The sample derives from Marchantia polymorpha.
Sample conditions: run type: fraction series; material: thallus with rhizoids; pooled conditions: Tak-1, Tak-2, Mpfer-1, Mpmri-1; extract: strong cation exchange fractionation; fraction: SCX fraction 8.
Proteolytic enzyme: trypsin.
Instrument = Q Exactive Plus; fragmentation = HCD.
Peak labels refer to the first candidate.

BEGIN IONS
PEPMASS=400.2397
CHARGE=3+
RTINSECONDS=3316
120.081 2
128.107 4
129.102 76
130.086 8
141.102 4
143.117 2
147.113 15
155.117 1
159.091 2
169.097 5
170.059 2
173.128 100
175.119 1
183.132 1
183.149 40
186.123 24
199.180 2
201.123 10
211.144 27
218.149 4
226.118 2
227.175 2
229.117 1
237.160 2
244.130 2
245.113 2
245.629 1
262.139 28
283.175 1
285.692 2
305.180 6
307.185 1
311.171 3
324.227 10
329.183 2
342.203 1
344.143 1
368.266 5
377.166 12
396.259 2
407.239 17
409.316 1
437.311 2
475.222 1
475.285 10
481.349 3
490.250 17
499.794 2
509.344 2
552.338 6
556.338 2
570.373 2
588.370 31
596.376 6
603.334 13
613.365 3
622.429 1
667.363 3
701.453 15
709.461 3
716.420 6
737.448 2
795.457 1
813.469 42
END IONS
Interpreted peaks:
129.102: y1-H2O
130.086: y1-NH3
147.113: y1
173.128: a2
183.149: int. PL-CO
186.123: int. GK
199.180: int. LL-CO
201.123: b2
211.144: int. PL
227.175: int. LL
229.117: int. LD
244.130: y2-H2O
245.113: y2-NH3
245.629: y4++
262.139: y2
283.175: int. GKP
324.227: int. PLL
342.203: int. LLD
344.143: int. LDD
377.166: y3
396.259: int. LGKP
407.239: y7++
437.311: int. PLLL
490.250: y4
499.794: y9++
552.338: int. PLLLD
556.338: y10++
596.376: b6
603.334: y5
667.363: int. PLLLDD
709.461: b7
716.420: y6
795.457: y7-H2O
813.469: y7
Assignment: SLGKPLLLDDK (99%)
Modified residues: none
Formula: C54H95N13O17
Calculated monoisotopic mass: 1197.6969 Da
Cleavages seen: 9 of 10
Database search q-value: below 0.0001
Order taken from the database: G3-K4